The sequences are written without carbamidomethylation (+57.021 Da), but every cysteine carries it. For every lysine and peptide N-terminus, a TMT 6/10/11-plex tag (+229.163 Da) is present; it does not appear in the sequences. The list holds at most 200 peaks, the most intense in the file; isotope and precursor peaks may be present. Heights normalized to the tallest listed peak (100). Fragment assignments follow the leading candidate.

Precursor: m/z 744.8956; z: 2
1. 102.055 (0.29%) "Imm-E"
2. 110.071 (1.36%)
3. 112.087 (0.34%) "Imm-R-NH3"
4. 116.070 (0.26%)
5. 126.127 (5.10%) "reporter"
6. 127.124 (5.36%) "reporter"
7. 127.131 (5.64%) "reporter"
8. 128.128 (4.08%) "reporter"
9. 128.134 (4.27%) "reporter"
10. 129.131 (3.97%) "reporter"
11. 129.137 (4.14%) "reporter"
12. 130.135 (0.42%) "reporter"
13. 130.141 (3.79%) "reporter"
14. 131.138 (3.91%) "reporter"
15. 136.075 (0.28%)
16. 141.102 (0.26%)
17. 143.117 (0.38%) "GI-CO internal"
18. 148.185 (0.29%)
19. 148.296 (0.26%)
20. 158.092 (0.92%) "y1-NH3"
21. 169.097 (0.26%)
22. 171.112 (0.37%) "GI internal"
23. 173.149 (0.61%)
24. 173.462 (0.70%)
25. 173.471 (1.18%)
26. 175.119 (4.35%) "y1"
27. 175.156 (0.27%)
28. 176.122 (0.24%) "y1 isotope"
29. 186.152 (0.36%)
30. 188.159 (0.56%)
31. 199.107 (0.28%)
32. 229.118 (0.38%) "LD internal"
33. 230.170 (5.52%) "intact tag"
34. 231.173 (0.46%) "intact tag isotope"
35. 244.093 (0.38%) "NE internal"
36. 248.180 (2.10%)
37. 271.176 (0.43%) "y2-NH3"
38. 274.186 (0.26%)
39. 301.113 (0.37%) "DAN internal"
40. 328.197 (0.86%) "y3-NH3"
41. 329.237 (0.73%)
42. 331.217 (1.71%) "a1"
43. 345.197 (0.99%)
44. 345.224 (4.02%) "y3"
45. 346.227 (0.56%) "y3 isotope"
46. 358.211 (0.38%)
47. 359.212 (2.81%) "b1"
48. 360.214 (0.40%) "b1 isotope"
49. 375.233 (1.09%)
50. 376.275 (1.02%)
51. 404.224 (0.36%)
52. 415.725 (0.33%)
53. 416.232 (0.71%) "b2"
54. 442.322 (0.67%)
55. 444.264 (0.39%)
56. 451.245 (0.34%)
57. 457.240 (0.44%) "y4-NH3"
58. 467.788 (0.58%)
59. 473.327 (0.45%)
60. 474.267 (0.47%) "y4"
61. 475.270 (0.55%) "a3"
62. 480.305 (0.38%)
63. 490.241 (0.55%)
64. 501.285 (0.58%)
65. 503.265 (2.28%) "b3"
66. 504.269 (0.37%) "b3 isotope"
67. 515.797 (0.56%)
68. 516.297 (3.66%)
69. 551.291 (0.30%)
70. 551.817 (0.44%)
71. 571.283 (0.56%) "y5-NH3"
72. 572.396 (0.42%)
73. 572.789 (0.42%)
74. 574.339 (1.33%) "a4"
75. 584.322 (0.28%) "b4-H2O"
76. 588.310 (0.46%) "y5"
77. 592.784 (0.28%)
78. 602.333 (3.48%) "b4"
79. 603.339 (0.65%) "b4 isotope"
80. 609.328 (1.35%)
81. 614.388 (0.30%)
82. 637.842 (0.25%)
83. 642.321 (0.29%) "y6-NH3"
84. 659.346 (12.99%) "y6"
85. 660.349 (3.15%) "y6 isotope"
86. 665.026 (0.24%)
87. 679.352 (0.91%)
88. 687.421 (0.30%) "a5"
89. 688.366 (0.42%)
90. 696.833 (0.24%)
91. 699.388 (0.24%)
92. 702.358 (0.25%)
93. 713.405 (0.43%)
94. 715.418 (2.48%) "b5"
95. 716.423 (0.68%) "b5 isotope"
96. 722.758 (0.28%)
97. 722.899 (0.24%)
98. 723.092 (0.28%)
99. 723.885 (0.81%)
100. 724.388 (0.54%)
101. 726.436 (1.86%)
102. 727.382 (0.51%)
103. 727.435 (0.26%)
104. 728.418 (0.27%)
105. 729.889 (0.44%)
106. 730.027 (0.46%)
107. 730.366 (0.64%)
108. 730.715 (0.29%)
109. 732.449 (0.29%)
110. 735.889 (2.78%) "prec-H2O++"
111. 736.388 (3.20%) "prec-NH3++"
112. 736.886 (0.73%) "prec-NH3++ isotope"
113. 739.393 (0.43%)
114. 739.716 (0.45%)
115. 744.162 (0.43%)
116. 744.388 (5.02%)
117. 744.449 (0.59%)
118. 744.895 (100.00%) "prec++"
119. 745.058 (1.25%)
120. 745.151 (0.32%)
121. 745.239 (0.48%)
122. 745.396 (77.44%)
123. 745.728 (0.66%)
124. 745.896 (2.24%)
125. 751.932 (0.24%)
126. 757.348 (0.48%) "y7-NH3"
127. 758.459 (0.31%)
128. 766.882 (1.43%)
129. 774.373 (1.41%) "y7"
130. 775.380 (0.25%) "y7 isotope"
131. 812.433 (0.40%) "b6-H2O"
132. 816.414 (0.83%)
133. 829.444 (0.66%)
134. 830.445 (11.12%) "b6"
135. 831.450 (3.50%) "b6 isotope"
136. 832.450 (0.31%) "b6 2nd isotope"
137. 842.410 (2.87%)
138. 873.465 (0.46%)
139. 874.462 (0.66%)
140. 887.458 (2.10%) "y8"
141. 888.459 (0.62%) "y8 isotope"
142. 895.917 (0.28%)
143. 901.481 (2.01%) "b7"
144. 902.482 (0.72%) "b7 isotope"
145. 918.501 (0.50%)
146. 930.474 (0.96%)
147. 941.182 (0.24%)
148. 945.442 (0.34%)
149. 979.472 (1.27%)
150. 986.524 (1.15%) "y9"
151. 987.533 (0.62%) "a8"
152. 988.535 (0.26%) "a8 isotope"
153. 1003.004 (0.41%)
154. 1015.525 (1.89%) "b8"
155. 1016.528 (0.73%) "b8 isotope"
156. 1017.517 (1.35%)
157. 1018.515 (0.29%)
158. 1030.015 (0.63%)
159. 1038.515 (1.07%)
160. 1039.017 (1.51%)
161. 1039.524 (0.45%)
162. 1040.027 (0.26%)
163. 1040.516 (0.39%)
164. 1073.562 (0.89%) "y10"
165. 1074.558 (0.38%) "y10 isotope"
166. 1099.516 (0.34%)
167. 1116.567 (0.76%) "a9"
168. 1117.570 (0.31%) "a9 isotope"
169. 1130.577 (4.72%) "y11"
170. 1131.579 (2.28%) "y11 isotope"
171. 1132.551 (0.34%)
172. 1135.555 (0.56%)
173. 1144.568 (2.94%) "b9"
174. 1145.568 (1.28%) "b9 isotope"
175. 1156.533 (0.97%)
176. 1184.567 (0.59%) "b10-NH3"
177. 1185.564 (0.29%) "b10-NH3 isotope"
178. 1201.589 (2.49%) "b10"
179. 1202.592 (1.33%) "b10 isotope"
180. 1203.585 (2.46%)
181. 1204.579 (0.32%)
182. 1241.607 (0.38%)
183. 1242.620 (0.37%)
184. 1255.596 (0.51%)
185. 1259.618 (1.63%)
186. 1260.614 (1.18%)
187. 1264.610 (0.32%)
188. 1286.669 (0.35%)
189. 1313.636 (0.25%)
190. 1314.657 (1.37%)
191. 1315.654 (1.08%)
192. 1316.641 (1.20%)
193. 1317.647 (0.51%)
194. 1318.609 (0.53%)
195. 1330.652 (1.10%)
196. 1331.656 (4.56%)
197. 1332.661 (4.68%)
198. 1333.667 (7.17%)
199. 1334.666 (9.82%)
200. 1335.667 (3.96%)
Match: EGSVLDANEGIR
Assignment confidence: 99%
Modified residues: only the fixed ones
Chemical formula: C59[13C]4H106N17[15N]O23
Monoisotopic mass: 1487.7783 Da
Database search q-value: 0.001
Organism: Chaetomium thermophilum
Measured neutral mass: 1487.777 Da
Peptide ends: one end was not made by the enzyme
Residues the ladder does not order: none

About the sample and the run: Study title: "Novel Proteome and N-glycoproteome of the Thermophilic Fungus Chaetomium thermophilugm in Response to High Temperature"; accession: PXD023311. The sample was taken from Thermochaetoides thermophila. Sample conditions: strain: CGMCC 3.17990; material: mycelium; medium: CCM medium; time: 3 days growth; temperature: 30, 50 and 55 °C mixed in one TMT set; fraction: 1. Peptides were produced with trypsin as the protease. Measured on Q Exactive Plus (HCD).